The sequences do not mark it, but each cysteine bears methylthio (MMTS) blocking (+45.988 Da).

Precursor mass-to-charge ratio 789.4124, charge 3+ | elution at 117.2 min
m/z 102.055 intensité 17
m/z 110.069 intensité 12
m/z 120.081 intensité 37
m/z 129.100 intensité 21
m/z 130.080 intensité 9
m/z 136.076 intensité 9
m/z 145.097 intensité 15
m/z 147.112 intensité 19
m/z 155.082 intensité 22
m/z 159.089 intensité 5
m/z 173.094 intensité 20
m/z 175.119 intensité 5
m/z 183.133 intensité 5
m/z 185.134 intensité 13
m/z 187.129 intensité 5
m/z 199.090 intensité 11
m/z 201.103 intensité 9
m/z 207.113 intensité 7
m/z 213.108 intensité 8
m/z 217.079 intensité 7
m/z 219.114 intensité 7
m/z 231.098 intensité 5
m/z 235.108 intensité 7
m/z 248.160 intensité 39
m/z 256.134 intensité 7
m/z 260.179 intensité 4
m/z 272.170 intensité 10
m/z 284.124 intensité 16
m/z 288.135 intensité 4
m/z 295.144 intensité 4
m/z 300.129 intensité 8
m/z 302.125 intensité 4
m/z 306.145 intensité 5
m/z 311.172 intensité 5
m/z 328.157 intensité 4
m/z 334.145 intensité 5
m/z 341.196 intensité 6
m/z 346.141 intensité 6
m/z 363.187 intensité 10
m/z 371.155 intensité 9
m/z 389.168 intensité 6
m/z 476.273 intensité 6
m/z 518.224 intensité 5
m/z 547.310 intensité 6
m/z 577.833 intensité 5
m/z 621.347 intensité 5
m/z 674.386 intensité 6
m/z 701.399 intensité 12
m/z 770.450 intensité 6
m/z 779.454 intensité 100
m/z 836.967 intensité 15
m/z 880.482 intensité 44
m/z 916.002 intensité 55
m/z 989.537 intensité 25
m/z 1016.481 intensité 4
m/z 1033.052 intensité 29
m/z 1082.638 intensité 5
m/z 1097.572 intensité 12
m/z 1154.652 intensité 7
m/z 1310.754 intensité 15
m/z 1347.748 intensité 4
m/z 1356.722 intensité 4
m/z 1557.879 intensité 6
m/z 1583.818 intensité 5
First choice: ATESFASDPITYRPVAIALDTK
Estimated confidence: 99%
Monoisotopic mass: 2365.2165 Da | Precursor error: -0.5 ppm | Share of listed intensity explained: 70% | Bonds covered: 13 of 21 | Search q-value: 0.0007 | Measured neutral mass: 2365.215 Da | Residues the ladder does not order: A1-T2, P9-I10, T11-I17
Assignments:
ion	m/z
immonium E	102.06
immonium F	120.08
immonium Y	136.08
a2	145.10
y1	147.11
b2-H2O	155.08
b2	173.09
SF-CO internal	207.11
FA internal	219.11
TE internal	231.10
SF internal	235.11
y2	248.16
b3-H2O	284.12
SFA-H2O internal	288.14
SFA internal	306.15
y3	363.19
b4-H2O	371.16
b4	389.17
y4	476.27
b5-H2O	518.22
y5	547.31
y12++	674.39
y14-H2O++	770.45
y14++	779.45
y15++	836.97
y16++	880.48
y17++	916.00
y18++	989.54
y19++	1033.05
y20++	1097.57

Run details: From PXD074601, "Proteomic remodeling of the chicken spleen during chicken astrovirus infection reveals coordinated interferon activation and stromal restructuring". Derived from Gallus gallus. Conditions of this sample: strain: specific-pathogen-free White Leghorn; material: spleen; time: 4 days post-infection. Enzyme: trypsin. The instrument was Q Exactive.